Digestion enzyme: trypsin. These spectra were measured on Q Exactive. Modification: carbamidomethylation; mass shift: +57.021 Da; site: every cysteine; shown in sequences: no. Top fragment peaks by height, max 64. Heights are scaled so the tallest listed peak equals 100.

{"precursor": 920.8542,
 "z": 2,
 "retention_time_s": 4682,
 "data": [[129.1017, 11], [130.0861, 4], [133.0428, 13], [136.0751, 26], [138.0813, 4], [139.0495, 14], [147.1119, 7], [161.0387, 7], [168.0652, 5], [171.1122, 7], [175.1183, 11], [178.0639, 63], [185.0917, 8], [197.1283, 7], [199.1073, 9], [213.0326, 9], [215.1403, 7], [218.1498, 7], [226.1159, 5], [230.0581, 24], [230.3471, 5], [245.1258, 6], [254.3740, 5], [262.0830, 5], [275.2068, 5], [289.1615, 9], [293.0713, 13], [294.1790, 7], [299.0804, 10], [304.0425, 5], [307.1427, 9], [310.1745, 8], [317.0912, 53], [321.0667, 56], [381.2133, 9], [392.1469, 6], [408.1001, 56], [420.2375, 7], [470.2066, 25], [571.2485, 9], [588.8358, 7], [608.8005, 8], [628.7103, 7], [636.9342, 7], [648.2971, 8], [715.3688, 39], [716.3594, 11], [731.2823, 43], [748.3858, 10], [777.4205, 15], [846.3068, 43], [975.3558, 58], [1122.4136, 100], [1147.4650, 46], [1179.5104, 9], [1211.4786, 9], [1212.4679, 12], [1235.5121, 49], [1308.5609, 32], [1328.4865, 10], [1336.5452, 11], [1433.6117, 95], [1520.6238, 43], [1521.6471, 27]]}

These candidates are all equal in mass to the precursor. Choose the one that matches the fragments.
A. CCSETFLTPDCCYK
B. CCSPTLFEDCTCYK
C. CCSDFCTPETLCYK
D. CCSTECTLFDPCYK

Answer: B

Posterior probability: 0.99
Peak assignments: y1-H2O 129.10; y1-NH3 130.09; a1 133.04; imm. Y 136.08; y1 147.11; int PT-CO 171.11; int SP 185.09; int PT 199.11; int CT 262.08; a2 293.07; y2 310.17; b2 321.07; b3 408.10; y3 470.21; y4 571.25; y5 731.28; y6 846.31; y7 975.36; y8 1122.41; y9 1235.51; y10 1336.55; y11 1433.61; y12 1520.62